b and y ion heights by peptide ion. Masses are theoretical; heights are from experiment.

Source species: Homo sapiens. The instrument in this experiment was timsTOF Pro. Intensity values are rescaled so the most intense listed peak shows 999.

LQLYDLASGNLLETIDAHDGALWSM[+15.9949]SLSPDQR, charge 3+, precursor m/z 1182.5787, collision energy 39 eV
515.2573 442 y(4) / 602.2892 709 y(5) / 633.3243 999 b(5) / 746.4083 793 b(6) / 817.4454 359 b(7) / 904.4775 84 b(8) / 1058.4918 549 y(19)++ / 1222.5521 282 y(10)

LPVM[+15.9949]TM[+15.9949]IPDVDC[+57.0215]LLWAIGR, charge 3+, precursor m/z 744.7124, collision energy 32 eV
345.2245 999 y(3) / 457.2479 597 b(4) / 552.2869 850 y(9)++ / 602.3409 910 y(5) / 705.3310 320 b(6) / 715.4250 537 y(6) / 818.4150 291 b(7) / 828.5090 201 y(7) /
988.5397 171 y(8) / 1030.4948 142 b(9) / 1103.5667 343 y(9) / 1129.5632 253 b(10)

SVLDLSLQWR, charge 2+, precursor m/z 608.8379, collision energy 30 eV
361.1983 711 y(2) / 415.2187 830 b(4) / 489.2568 652 y(3) / 602.3409 863 y(4) / 689.3729 737 y(5) / 802.4570 288 y(6) / 917.4839 999 y(7) / 1030.5680 550 y(8)

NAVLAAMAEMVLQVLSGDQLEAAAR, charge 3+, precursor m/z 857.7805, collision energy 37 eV
285.1557 724 b(3) / 317.1932 877 y(3) / 388.2303 419 y(4) / 398.2398 724 b(4) / 469.2769 435 b(5) / 517.2729 777 y(5) / 540.3140 724 b(6) / 565.7936 633 y(11)++ /
615.3279 183 y(12)++ / 630.3569 580 y(6) / 671.3545 496 b(7) / 679.3572 625 y(13)++ / 742.3916 816 b(8) / 758.4155 793 y(7) / 871.4342 297 b(9) / 873.4424 877 y(8) /
930.4639 999 y(9) / 950.9935 511 y(18)++ / 1017.4960 267 y(10) / 1101.5431 435 b(11) / 1130.5801 244 y(11) / 1229.6484 694 y(12) / 1342.6858 282 b(13) / 1441.7542 389 b(14)

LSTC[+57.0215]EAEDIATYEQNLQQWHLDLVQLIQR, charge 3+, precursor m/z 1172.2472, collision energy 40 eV
591.2443 999 b(5) / 774.9359 981 y(12)++ / 791.3240 660 b(7) / 838.9652 919 y(13)++ / 906.3510 250 b(8) / 952.5287 901 y(15)++ / 1019.4350 455 b(9) / 1081.0792 705 y(17)++ /
1162.6110 910 y(18)++

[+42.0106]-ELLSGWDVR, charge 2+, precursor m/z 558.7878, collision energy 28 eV
285.1445 795 b(2) / 389.2143 767 y(3) / 542.2820 697 b(5) / 575.2936 844 y(4) / 719.3471 999 y(6) / 832.4312 577 y(7) / 843.3883 900 b(7)